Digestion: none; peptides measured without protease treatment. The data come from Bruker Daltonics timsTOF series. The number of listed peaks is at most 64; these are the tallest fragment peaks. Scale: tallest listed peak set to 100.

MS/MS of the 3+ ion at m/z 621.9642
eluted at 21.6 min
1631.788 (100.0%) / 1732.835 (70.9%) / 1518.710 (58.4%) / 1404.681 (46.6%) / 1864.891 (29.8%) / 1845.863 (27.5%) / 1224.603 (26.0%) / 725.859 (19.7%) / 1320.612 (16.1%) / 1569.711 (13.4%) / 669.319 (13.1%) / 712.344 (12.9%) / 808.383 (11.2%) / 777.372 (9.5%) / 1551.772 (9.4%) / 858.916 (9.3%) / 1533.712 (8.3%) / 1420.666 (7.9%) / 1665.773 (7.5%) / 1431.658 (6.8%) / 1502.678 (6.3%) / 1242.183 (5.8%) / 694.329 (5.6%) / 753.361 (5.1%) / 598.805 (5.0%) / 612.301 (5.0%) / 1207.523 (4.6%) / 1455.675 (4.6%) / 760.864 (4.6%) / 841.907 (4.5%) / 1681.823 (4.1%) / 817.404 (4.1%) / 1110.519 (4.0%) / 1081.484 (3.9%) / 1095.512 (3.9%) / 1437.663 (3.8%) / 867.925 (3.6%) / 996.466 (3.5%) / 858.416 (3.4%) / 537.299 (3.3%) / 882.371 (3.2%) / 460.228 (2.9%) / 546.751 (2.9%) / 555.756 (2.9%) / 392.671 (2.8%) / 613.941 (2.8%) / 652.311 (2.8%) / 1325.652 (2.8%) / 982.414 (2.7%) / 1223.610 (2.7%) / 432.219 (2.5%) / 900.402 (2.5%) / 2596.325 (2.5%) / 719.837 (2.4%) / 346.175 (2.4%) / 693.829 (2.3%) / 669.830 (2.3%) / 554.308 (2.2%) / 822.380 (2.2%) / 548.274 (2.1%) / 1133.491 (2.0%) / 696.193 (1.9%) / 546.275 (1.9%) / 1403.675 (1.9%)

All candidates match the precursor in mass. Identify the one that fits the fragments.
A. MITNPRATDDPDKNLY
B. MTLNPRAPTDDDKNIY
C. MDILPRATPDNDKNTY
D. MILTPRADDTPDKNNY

B, that is, MTLNPRAPTDDDKNIY.

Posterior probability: 0.99
Identified fragments: 1631.788 [y14], 1732.835 [y15], 1518.710 [y13], 1404.681 [y12], 1569.711 [b14], 1665.773 [b15-17], 694.329 [y12-17^2], 1455.675 [b13], 841.907 [b15^2], 1437.663 [b13-18], 858.416 [y15-17^2], 537.299 [y4], 882.371 [y7], 460.228 [b4], 652.311 [y5], 432.219 [b8-18^2], 719.837 [b13-17^2], 346.175 [b3], 693.829 [y12-18^2], 1133.491 [y10-18]